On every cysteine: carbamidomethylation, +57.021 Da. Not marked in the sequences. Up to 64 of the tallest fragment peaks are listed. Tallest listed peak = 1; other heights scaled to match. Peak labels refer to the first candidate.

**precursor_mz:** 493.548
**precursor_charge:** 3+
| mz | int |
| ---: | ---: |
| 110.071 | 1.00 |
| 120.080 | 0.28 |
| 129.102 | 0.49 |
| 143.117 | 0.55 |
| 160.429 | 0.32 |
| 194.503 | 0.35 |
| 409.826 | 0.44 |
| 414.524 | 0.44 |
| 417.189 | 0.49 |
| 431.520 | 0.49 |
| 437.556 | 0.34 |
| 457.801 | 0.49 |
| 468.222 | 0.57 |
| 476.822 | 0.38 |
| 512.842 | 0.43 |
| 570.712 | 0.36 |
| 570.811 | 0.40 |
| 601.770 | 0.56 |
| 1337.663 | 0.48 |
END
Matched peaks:
m/z 468.222: y7++
m/z 417.189: y3-H2O+
Assignment: (ac)-MEGSPEENKEMR
Confidence in the match: 60%
Also possible: anything else [40%]

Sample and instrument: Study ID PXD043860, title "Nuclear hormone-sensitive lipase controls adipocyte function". Sample from Homo sapiens. Digestion protease: trypsin. Measurements were performed with Q Exactive as the instrument. Multiply charged fragments may be listed at their singly charged m/z, since the data were charge-deconvoluted.